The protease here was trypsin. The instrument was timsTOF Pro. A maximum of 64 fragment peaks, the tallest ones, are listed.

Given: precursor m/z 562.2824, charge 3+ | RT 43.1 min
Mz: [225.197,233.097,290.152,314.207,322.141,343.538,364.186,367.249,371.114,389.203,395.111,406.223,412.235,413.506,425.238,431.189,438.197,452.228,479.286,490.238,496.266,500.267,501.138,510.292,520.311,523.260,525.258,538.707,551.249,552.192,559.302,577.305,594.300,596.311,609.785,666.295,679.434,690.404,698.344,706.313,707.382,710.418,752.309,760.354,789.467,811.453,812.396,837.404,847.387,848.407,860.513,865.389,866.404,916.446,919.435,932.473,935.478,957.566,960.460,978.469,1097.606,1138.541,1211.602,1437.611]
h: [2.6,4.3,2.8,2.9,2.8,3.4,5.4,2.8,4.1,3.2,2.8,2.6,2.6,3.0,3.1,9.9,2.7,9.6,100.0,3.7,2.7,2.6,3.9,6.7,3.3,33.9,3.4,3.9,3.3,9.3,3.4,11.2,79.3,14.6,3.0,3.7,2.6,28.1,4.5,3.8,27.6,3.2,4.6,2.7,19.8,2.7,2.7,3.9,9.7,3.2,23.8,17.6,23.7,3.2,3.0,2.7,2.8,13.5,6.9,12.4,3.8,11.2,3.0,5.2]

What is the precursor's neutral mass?
Computed: 1683.825 Da. Method: (m/z − 1.00728) × 3.

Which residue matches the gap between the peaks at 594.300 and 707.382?
With a residue mass of 113.084, leucine or isoleucine (L/I) matches the gap of 113.082.

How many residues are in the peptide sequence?
The peptide has 15 residues.

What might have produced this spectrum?
LLSYASDDLLAAYNR (confidence 0.90)

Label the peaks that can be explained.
{"y3": 452.228, "y4": 523.260, "y5": 594.300, "y6": 707.382, "y8": 935.478, "b3": 314.207, "b8": 865.389, "b9": 978.469, "b8-H2O": 847.387, "b9-H2O": 960.460, "int. SYA": 322.141, "int. LSY": 364.186}

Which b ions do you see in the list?
b3, b8 and b9.

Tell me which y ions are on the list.
y3, y4, y5, y6 and y8.

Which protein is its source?
RagB/SusD domain protein (Fjoh_4672, A5FAV5), residues 278 to 292.

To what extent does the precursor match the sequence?
The calculated value is m/z 562.2895, and the resulting error is -12.7 ppm.